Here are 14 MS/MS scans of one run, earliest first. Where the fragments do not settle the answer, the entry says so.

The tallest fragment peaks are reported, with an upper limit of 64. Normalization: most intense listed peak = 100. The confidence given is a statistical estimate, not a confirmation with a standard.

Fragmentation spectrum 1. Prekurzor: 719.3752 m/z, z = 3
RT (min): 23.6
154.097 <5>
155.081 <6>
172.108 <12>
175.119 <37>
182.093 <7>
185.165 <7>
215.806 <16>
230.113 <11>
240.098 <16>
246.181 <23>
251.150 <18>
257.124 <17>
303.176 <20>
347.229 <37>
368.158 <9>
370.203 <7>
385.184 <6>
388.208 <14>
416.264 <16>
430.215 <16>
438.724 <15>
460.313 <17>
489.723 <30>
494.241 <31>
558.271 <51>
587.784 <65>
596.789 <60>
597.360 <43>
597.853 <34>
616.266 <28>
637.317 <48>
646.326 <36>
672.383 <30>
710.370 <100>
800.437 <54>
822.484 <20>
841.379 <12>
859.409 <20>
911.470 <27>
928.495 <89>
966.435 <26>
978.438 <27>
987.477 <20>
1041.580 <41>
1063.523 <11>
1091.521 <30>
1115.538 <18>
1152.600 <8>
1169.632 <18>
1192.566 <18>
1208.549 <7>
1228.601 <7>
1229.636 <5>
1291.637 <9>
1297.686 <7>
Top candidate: LHHQSQQQQIQQQQLQR
Confidence: 0.99
Alternative assignments: n/a
Neutral mass: 2155.104 Da; Residues the ladder does not order: L1-H2, Q4-Q7
Matched peaks: [(175.119, "y1 +R"), (303.176, "y2 +Q"), (416.264, "y3 +L"), (672.383, "y5 +QQ"), (800.437, "y6 +Q"), (928.495, "y7 +Q"), (1041.580, "y8 +I"), (1169.632, "y9 +Q"), (1297.686, "y10 +Q"), (251.150, "b2 +LH"), (388.208, "b3 +H"), (859.409, "b7"), (430.215, "b7^2+"), (987.477, "b8 +Q"), (494.241, "b8^2+"), (1115.538, "b9 +Q"), (558.271, "b9^2+"), (1228.601, "b10 +I"), (911.470, "y7-NH3"), (1152.600, "y9-NH3"), (370.203, "b3-H2O"), (257.124, "int QQ"), (385.184, "int QQQ")]
Further peaks fit a co-eluting peptide: EDSQRPGAHLTVK [z=2] - y2 246.181, y3 347.229, y4 460.313, b5 616.266, y8 822.484, b8 841.379, b9 978.438, b10 1091.521, b11 1192.566, b12 1291.637

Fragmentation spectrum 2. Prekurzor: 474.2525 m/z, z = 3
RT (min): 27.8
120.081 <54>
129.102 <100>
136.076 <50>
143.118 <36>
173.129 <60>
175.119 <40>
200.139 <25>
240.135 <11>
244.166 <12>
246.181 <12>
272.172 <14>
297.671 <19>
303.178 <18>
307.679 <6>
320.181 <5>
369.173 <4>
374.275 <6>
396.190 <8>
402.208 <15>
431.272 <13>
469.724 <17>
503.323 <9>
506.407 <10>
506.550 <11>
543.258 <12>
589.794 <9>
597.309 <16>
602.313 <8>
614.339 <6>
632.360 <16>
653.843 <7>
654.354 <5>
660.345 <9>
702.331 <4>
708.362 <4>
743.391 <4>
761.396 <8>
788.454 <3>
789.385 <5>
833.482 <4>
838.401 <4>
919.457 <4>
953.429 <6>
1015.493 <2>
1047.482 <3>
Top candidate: NIREFEEEKVK
Confidence: 0.99
Alternative assignments: n/a
Neutral mass: 1419.736 Da; Residues the ladder does not order: R3-F5, V10-K11
Matched peaks: [(246.181, "y2 +VK"), (374.275, "y3 +K"), (503.323, "y4 +E"), (632.360, "y5 +E"), (761.396, "y6 +E"), (597.309, "y9^2+ +REF"), (653.843, "y10^2+ +I"), (660.345, "b5"), (789.385, "b6 +E"), (1047.482, "b8 +EE"), (129.102, "y1-H2O"), (614.339, "y5-H2O"), (307.679, "y5-H2O^2+"), (743.391, "y6-H2O"), (200.139, "a2"), (120.081, "imm F")]

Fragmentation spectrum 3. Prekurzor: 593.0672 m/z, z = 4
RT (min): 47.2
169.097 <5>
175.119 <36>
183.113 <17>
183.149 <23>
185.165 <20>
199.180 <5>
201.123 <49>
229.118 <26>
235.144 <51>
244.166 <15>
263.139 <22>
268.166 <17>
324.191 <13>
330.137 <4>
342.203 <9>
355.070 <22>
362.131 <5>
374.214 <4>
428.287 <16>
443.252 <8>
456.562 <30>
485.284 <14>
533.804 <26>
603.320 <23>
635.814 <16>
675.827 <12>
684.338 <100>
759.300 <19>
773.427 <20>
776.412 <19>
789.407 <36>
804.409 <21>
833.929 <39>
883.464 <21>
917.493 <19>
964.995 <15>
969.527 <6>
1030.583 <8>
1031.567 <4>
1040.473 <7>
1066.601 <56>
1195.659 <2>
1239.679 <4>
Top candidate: EVIVYVDDNQKPPVGEGLNRK
Confidence: 0.90
Alternative assignments: n/a
Neutral mass: 2368.240 Da; Residues the ladder does not order: E1-V2, D8-K11, P12-V14, G15-K21
Matched peaks: [(773.427, "y7"), (1066.601, "y10 +PPV"), (533.804, "y10^2+"), (776.412, "y14^2+"), (833.929, "y15^2+ +D"), (883.464, "y16^2+ +V"), (964.995, "y17^2+ +Y"), (229.118, "b2 +EV"), (342.203, "b3 +I"), (324.191, "b3-H2O"), (201.123, "a2")]

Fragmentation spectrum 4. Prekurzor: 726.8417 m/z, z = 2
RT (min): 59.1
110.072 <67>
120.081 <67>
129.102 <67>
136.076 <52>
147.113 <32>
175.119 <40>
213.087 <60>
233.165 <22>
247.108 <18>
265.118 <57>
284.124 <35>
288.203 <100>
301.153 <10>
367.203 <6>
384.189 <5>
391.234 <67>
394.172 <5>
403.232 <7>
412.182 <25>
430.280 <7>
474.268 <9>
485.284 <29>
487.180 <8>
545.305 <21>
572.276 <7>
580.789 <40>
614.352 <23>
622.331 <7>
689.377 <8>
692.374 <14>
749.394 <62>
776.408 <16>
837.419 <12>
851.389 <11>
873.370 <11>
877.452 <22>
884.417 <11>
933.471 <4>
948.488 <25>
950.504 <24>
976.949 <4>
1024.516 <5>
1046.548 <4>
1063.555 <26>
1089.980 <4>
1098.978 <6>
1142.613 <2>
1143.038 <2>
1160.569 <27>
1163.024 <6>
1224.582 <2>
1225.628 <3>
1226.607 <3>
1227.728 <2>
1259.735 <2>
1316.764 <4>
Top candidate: EYPDAQGFAADIR
Confidence: 0.99
Alternative assignments: n/a
Neutral mass: 1451.669 Da; Residues the ladder does not order: E1-Y2, P3-D4
Matched peaks: [(175.119, "y1 +R"), (288.203, "y2 +I"), (403.232, "y3 +D"), (474.268, "y4 +A"), (545.305, "y5 +A"), (692.374, "y6 +F"), (749.394, "y7 +G"), (877.452, "y8 +Q"), (948.488, "y9 +A"), (1160.569, "y11 +PD"), (580.789, "y11^2+"), (572.276, "y11-NH3^2+"), (487.180, "b4-H2O"), (265.118, "a2"), (213.087, "int PD"), (284.124, "int PDA"), (412.182, "int PDAQ"), (120.081, "imm F"), (136.076, "imm Y")]
Further peaks fit a co-eluting peptide: HGVNTISQIIPFK [z=2] - y1 147.113, y3 391.234, b6 622.331, b8 837.419, b9 950.504, y11 1259.735, y12 1316.764

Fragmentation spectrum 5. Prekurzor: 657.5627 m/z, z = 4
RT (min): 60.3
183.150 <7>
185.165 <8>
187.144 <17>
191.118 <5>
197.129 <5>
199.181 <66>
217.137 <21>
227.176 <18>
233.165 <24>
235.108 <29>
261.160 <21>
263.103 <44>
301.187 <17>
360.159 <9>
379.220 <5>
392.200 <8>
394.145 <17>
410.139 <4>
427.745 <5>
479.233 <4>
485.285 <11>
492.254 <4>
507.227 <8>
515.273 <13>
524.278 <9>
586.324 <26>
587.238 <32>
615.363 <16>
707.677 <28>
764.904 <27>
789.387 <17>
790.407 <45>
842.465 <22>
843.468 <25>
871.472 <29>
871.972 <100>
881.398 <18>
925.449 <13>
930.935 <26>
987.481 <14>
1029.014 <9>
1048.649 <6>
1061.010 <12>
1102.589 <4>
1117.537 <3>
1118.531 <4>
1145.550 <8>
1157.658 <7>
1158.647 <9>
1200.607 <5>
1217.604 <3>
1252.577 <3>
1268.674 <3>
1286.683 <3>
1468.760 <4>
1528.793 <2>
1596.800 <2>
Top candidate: FDMIFIVKDEHNEERDMM(ox)LAK
Confidence: 0.50
Alternative assignments: FDMIFIVKDEHNEERDM(ox)MLAK, 0.35
Same sequence; the site is what is uncertain.
Neutral mass: 2626.222 Da
Matched peaks (first sequence): [(1252.577, "y10"), (881.398, "y14^2+"), (930.935, "y15^2+ +V"), (987.481, "y16^2+ +I"), (1061.010, "y17^2+ +F"), (707.677, "y17^3+"), (263.103, "b2 +FD"), (394.145, "b3 +M"), (507.227, "b4 +I"), (1029.014, "y17-CH4SO^2+"), (235.108, "a2"), (479.233, "a4"), (360.159, "int DMI"), (392.200, "int MIF")]

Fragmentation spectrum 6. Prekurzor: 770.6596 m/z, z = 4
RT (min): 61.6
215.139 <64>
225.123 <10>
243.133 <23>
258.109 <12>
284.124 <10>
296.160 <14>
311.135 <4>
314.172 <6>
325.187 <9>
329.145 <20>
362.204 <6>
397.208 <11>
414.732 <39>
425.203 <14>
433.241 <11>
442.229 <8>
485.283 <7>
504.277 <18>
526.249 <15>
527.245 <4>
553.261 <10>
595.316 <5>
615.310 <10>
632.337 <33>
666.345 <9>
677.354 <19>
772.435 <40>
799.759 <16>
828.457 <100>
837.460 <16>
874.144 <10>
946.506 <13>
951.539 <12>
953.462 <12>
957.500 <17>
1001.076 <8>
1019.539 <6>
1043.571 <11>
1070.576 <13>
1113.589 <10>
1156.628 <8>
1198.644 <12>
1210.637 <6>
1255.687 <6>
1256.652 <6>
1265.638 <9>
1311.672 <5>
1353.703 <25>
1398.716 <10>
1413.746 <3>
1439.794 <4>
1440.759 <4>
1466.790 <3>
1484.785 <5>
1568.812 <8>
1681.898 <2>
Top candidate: ELAEQLGLSTGEKEKLPGELEPVQAAQSK
Confidence: 0.99
Alternative assignments: n/a
Neutral mass: 3078.609 Da; Residues the ladder does not order: E1-L2, E4-L6, G7-L8, S9-T10, G11-K15, G18-E19, P22-V23, Q27-K29
Matched peaks: [(362.204, "y3 +QSK"), (433.241, "y4 +A"), (504.277, "y5 +A"), (632.337, "y6 +Q"), (828.457, "y8 +PV"), (414.732, "y8^2+"), (957.500, "y9 +E"), (1070.576, "y10 +L"), (1256.652, "y12 +GE"), (1353.703, "y13 +P"), (677.354, "y13^2+"), (1466.790, "y14 +L"), (1019.539, "y19^2+"), (1113.589, "y21^2+ +ST"), (1198.644, "y23^2+ +GL"), (946.506, "y27^3+"), (243.133, "b2 +EL"), (314.172, "b3 +A"), (615.310, "y6-NH3"), (225.123, "b2-H2O"), (296.160, "b3-H2O"), (425.203, "b4-H2O"), (553.261, "b5-H2O"), (666.345, "b6-H2O"), (215.139, "a2"), (258.109, "int EQ"), (284.124, "int PGE"), (311.135, "int AEQ-H2O"), (325.187, "int PVQ"), (329.145, "int AEQ"), (397.208, "int LPGE"), (442.229, "int LAEQ"), (526.249, "int PGELE"), (595.316, "int PVQAAQ")]

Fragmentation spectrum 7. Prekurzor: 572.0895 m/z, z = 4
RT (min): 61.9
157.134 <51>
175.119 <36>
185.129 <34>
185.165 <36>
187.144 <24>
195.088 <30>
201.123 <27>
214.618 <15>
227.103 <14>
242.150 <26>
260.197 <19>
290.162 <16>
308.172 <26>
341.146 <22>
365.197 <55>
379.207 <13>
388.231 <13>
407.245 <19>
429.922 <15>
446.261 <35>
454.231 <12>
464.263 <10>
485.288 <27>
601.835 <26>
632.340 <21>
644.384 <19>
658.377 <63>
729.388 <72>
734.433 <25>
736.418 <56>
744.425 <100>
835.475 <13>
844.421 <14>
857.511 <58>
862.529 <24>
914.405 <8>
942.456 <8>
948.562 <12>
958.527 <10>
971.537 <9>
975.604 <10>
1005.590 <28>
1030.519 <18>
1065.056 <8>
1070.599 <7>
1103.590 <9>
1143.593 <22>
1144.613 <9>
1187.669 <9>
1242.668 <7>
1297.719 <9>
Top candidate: VIHRDIKPENLLLGLQGELK
Confidence: 0.90
Alternative assignments: n/a
Neutral mass: 2284.329 Da; Residues the ladder does not order: V1-I6, P8-N10, G14-Q16, G17-E18, L19-K20
Matched peaks: [(260.197, "y2 +LK"), (446.261, "y4 +GE"), (744.425, "y7 +GLQ"), (857.511, "y8 +L"), (734.433, "b6"), (862.529, "b7 +K"), (601.835, "b10^2+ +PEN"), (658.377, "b11^2+ +L"), (185.165, "a2"), (341.146, "int PEN"), (454.231, "int PENL")]
Further peaks fit a co-eluting peptide: LAGLLQHPDPIVINHVISVDPNDQKK [z=5] - b2 185.129, b3 242.150, y5 632.340, y6 729.388, y7 844.421, y9 1030.519, y10 1143.593, y11 1242.668

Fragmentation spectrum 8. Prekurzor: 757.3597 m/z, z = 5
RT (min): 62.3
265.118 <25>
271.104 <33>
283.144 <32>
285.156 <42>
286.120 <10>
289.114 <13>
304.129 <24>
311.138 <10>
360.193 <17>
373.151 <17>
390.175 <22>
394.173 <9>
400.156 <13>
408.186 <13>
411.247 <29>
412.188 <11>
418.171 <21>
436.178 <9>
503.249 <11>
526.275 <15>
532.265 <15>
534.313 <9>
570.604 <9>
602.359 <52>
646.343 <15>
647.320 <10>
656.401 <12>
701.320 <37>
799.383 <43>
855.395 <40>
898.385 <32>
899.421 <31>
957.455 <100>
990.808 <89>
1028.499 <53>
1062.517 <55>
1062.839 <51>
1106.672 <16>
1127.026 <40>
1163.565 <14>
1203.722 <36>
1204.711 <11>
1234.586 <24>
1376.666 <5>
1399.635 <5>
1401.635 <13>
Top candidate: GGSSFYTLTSSNISKWELDDSSEKQVHSWDVHR
Confidence: 0.90
Alternative assignments: n/a
Neutral mass: 3781.762 Da; Residues the ladder does not order: G1-S4, Y6-T7, T9-I13, S14-K15, W16-D19, S22-E23, Q25-H27, S28-W29, V31-R33
Matched peaks: [(411.247, "y3 +VHR"), (526.275, "y4 +D"), (799.383, "y6 +SW"), (1163.565, "y9 +QVH"), (646.343, "y10^2+ +K"), (503.249, "y12^3+ +SE"), (532.265, "y13^3+ +S"), (855.395, "y14^2+ +D"), (570.604, "y14^3+"), (1127.026, "y18^2+"), (1234.586, "y20^2+ +SK"), (990.808, "y25^3+"), (1028.499, "y26^3+ +L"), (289.114, "b4"), (436.178, "b5 +F"), (271.104, "b4-H2O"), (418.171, "b5-H2O"), (408.186, "a5"), (394.173, "int FYT-H2O"), (412.188, "int FYT")]

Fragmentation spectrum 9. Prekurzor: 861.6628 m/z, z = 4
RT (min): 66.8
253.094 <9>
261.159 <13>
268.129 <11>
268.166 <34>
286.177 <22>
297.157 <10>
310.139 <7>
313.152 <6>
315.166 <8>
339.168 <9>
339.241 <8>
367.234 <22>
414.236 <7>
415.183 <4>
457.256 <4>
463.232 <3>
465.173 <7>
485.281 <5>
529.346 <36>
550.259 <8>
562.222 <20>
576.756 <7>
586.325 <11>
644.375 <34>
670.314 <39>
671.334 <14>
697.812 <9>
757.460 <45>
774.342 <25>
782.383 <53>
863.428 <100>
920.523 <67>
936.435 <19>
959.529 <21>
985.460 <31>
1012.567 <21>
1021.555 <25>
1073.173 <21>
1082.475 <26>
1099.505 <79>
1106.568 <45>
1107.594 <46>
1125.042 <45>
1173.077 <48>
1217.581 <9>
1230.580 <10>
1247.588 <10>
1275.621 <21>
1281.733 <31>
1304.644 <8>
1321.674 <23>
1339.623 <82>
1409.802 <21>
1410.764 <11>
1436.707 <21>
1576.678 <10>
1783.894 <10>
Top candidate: KVGEEQGQENPPDHDPIHDQSWYLDQILR
Confidence: 0.90
Alternative assignments: n/a
Neutral mass: 3442.622 Da; Residues the ladder does not order: K1-E4, E5-Q6, G7-E9, P11-D15, P16-H18, Q20-W22, Q26-R29
Matched peaks: [(529.346, "y4"), (644.375, "y5 +D"), (757.460, "y6 +L"), (920.523, "y7 +Y"), (1321.674, "y10 +QSW"), (1436.707, "y11 +D"), (1783.894, "y14 +PIH"), (1173.077, "y19^2+"), (782.383, "y19^3+"), (414.236, "b4"), (671.334, "b6 +EQ"), (985.460, "b9 +GQE"), (1099.505, "b10 +N"), (550.259, "b10^2+"), (268.166, "b3-NH3"), (1082.475, "b10-NH3"), (253.094, "int DH"), (310.139, "int PPD"), (415.183, "int VGEE"), (463.232, "int WYL"), (465.173, "int PDHD"), (562.222, "int PPDHD")]

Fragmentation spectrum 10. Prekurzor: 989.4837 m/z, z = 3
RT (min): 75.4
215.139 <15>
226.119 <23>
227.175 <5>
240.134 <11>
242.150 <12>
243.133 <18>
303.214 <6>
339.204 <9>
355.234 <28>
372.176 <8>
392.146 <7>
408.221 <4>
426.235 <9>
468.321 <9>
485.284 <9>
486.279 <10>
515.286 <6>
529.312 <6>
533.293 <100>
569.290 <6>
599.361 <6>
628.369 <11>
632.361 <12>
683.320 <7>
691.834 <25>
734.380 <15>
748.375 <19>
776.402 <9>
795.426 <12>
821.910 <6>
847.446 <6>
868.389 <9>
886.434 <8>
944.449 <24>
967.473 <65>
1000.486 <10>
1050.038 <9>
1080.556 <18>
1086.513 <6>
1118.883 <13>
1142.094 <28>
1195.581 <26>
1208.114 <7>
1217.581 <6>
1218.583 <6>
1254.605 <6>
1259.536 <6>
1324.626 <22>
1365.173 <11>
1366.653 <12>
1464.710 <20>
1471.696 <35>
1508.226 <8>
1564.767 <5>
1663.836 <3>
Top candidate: LEEKKPPEADMNIFEDIGDYVPSTTK
Confidence: 0.99
Alternative assignments: n/a
Neutral mass: 2965.429 Da; Residues the ladder does not order: L1-E2, P6-D10, M11-N12, G18-D19, P22-K26
Matched peaks: [(533.293, "y5"), (632.361, "y6 +V"), (795.426, "y7 +Y"), (967.473, "y9 +GD"), (1080.556, "y10 +I"), (1195.581, "y11 +D"), (1324.626, "y12 +E"), (1471.696, "y13 +F"), (243.133, "b2 +LE"), (372.176, "b3 +E"), (628.369, "b5 +KK"), (569.290, "b10^2+"), (691.834, "b12^2+ +MN"), (748.375, "b13^2+ +I"), (821.910, "b14^2+ +F"), (886.434, "b15^2+ +E"), (1000.486, "b17^2+ +DI"), (1086.513, "b19^2+ +GD"), (1217.581, "b21^2+ +YV"), (515.286, "y5-H2O"), (683.320, "b12-NH3^2+"), (215.139, "a2"), (392.146, "int FED")]

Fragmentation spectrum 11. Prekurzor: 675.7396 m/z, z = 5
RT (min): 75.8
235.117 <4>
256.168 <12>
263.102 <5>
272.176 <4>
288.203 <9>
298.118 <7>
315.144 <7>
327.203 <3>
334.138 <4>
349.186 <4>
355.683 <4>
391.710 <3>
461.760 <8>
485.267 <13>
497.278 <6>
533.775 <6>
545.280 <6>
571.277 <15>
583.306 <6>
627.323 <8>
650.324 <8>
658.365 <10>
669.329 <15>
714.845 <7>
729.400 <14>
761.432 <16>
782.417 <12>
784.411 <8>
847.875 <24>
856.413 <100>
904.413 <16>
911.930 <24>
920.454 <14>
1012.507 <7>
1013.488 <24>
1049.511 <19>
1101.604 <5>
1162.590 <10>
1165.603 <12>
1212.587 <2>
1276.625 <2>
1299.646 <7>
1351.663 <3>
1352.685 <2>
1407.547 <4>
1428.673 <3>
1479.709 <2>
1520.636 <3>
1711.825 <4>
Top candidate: ALAAFDPHKADLVWQPWEHLESSWEKQR
Confidence: 0.90
Alternative assignments: n/a
Neutral mass: 3373.662 Da; Residues the ladder does not order: A1-A3, F5-H8, A10-V13, W14-Q15, P16-W17, S22-R28
Matched peaks: [(920.454, "y7"), (1049.511, "y8 +E"), (1162.590, "y9 +L"), (1299.646, "y10 +H"), (650.324, "y10^2+"), (1428.673, "y11 +E"), (714.845, "y11^2+"), (1711.825, "y13 +PW"), (856.413, "y13^2+"), (571.277, "y13^3+"), (1013.488, "y15^2+ +WQ"), (1212.587, "y19^2+"), (1276.625, "y20^2+ +K"), (256.168, "b3 +ALA"), (327.203, "b4 +A"), (911.930, "y14-NH3^2+"), (235.117, "int PH"), (263.102, "int FD"), (315.144, "int WQ"), (334.138, "int AFD")]
Further peaks fit a co-eluting peptide: HLTNPFLVASTLALQQNR [z=3] - y4 545.280, y5 658.365, y6 729.400, y10 1101.604

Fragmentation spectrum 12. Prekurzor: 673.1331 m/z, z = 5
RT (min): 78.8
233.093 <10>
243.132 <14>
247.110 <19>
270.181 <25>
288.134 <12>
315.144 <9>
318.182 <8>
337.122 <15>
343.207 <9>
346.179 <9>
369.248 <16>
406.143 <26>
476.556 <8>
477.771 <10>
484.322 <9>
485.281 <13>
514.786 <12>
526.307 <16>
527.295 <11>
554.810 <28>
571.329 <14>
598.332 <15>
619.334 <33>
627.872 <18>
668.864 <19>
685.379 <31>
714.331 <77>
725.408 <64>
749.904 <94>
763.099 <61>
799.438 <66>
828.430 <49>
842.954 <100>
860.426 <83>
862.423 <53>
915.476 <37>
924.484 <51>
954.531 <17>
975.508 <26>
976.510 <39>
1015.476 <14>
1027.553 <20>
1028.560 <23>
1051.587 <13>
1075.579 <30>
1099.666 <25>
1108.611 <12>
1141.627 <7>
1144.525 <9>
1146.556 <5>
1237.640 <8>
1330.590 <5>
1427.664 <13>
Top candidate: DRALAAFDPHKADLVWQPWEHLESSWEK
Confidence: 0.90
Alternative assignments: n/a
Neutral mass: 3360.629 Da; Residues the ladder does not order: D1-A5, F7-D8, P9-Q17, H21-K28
Matched peaks: [(1015.476, "y8"), (1144.525, "y9 +E"), (1330.590, "y10 +W"), (1427.664, "y11 +P"), (714.331, "y11^2+"), (476.556, "y11^3+"), (527.295, "b5"), (598.332, "b6 +A"), (860.426, "b8 +FD")]

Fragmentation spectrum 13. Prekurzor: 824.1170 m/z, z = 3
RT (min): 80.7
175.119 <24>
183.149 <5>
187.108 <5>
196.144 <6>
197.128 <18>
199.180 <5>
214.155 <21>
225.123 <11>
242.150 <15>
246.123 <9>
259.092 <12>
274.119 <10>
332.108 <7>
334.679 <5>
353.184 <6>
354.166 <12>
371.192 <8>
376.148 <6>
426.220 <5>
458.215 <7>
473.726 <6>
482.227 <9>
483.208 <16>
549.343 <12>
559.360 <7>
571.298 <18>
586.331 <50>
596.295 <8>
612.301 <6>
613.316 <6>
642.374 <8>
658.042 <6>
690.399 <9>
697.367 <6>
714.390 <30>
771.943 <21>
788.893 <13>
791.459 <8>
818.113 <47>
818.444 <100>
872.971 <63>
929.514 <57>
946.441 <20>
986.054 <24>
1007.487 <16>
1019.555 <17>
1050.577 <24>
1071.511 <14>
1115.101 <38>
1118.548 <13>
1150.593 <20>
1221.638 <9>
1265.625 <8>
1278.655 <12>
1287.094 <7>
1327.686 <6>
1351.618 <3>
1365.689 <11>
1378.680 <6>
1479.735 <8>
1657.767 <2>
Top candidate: QLEELLSDMKADVTRLPATIAR
Confidence: 0.90
Alternative assignments: n/a
Neutral mass: 2469.329 Da; Residues the ladder does not order: Q1-L2, S7-D8, M9-K10, A11-D12, V13-A21
Matched peaks: [(175.119, "y1 +R"), (549.343, "y10^2+"), (642.374, "y12^2+ +AD"), (771.943, "y14^2+ +MK"), (872.971, "y16^2+ +SD"), (929.514, "y17^2+ +L"), (986.054, "y18^2+ +L"), (1050.577, "y19^2+ +E"), (1115.101, "y20^2+ +E"), (242.150, "b2 +QL"), (371.192, "b3 +E"), (613.316, "b5 +EL"), (225.123, "b2-NH3"), (353.184, "b3-H2O"), (354.166, "b3-NH3"), (482.227, "b4-H2O"), (483.208, "b4-NH3"), (596.295, "b5-NH3"), (214.155, "a2"), (818.113, "p-H2O^3+"), (818.444, "p-NH3^3+"), (259.092, "int EE")]
Further peaks fit a co-eluting peptide: WRDLPYDQASWESEDVEIQDYDLFKQSYWNHR [z=5] - y3 426.220, b3 458.215, b4 571.298, y4 612.301, b7 946.441, y8 1118.548

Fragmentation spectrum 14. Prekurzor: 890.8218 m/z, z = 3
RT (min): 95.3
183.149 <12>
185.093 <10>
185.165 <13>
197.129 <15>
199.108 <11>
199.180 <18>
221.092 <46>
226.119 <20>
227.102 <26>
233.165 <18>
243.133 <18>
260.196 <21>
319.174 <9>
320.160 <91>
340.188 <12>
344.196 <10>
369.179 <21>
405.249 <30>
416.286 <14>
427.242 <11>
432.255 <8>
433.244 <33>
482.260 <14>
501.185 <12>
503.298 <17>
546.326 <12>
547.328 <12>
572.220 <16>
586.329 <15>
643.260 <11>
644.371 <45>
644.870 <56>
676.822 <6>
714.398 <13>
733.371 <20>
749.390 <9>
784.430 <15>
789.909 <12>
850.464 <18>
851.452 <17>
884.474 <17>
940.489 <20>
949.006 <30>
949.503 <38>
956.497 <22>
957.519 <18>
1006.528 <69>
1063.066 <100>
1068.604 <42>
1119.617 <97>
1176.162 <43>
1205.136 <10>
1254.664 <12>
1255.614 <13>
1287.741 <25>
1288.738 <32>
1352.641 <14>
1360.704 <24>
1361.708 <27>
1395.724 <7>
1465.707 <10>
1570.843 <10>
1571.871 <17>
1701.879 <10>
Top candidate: YGVIILDEAHERTLATDILMGVLK
Confidence: 0.90
Alternative assignments: n/a
Neutral mass: 2669.444 Da; Residues the ladder does not order: Y1-G2, E8-T13, L14-L19, G21-V22, L23-K24
Matched peaks: [(260.196, "y2 +LK"), (416.286, "y4 +GV"), (547.328, "y5 +M"), (949.006, "y17^2+"), (1006.528, "y18^2+ +D"), (1063.066, "y19^2+ +L"), (1119.617, "y20^2+ +I"), (1176.162, "y21^2+ +I"), (221.092, "b2 +YG"), (320.160, "b3 +V"), (433.244, "b4 +I"), (546.326, "b5 +I"), (749.390, "b13^2+"), (956.497, "b9-H2O"), (940.489, "b17-H2O^2+"), (405.249, "a4"), (949.503, "y17^2+ iso1")]

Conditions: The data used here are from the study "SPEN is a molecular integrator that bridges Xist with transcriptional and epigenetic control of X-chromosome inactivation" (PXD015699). The sample under study is from Mus musculus. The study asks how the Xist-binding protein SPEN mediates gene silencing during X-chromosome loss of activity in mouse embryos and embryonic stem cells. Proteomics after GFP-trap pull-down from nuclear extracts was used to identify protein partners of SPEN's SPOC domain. Sample details: material: nuclear extract; extract: GFP-trap immunoprecipitate. Protease: trypsin. Spectra were recorded on Q Exactive HF-X using HCD fragmentation.